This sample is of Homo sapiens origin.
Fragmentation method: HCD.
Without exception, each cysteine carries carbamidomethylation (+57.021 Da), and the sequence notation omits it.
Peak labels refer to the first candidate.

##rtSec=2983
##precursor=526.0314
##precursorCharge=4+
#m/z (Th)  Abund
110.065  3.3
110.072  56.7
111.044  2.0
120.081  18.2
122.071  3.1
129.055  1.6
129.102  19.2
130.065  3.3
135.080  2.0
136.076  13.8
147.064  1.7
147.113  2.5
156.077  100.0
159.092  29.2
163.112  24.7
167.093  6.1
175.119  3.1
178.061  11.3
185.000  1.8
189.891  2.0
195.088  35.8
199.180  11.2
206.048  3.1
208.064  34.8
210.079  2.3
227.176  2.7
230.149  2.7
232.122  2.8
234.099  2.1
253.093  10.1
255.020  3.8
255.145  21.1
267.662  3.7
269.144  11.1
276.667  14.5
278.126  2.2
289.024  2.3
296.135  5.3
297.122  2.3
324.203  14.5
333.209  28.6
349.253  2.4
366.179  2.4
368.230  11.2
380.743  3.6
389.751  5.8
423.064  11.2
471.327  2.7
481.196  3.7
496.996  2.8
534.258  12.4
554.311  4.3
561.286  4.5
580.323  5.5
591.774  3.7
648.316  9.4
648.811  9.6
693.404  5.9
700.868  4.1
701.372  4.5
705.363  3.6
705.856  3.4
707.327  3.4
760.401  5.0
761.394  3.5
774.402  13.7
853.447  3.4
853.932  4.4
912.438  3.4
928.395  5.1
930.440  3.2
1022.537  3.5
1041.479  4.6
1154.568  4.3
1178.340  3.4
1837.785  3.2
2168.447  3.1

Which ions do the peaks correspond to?
y1 +H 156.077
y2 +V 255.145
y3 +L 368.230
y4 +W 554.311
y5 +F 701.372
y8 +DGG 930.440
y9++ +H 534.258
y10++ +D 591.774
y11++ +L 648.316
y13++ +LL 761.394
y18++ 1022.537
b2 +GH 195.088
b3 +T 296.135
b6 +KGV 580.323
b7 +L 693.404
b14++ 700.868
b15++ +F 774.402
y8-H2O 912.438
b3-H2O 278.126
b5-H2O++ 232.122
a2 167.093
internal LL-CO 199.180
internal LL 227.176
internal TK 230.149
internal DH 253.093
internal LDH 366.179
imm(H) 110.072
imm(F) 120.081
imm(W) 159.092

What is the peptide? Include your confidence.
GHTKGVLLLDHDGGFWLVH - 99%

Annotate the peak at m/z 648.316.
The identity of the m/z 648.316 peak is y11++: the last 11 residues (LDHDGGFWLVH), charge 2+.

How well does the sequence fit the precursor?
Calculation gives m/z 526.0299, hence an error of +2.9 ppm.

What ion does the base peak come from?
The peak at m/z 156.077 comes from y1, that is, the last residue (H), charge 1+.

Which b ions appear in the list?
b2, b3, b6, b7, b14 and b15.